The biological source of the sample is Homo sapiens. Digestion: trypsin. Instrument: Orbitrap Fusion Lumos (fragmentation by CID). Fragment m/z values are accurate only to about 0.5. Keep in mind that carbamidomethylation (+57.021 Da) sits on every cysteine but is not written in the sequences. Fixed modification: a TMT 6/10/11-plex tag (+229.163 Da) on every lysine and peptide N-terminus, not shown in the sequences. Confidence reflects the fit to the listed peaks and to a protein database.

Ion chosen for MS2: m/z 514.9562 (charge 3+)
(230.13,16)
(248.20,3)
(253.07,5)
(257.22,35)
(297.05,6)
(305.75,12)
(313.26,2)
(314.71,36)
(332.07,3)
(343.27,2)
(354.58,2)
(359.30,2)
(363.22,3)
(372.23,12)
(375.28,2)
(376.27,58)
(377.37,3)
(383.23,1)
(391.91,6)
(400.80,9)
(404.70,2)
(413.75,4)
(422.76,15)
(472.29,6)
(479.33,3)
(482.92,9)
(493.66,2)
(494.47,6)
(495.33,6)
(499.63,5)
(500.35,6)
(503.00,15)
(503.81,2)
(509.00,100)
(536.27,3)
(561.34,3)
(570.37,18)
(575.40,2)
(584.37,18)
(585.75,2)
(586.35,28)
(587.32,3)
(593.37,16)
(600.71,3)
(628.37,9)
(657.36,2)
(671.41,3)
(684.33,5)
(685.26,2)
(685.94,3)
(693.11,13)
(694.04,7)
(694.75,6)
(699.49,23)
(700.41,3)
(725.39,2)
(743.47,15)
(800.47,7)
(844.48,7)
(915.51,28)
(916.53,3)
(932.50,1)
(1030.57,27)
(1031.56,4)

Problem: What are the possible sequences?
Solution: LENITDDHK 99%

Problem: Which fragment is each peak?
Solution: 376.27 -> y1, 257.22 -> y2 2+, 628.37 -> y3, 314.71 -> y3 2+, 743.47 -> y4, 372.23 -> y4 2+, 844.48 -> y5, 422.76 -> y5 2+, 479.33 -> y6 2+, 536.27 -> y7 2+, 343.27 -> b1, 472.29 -> b2, 586.35 -> b3, 699.49 -> b4, 800.47 -> b5, 400.80 -> b5 2+, 915.51 -> b6, 1030.57 -> b7, 584.37 -> b8 2+, 359.30 -> y1-NH3, 363.22 -> y4-H2O 2+, 413.75 -> y5-H2O 2+, 509.00 -> precursor-H2O 3+, 377.37 -> y1 13C, 587.32 -> b3 13C, 700.41 -> b4 13C, 916.53 -> b6 13C, 1031.56 -> b7 13C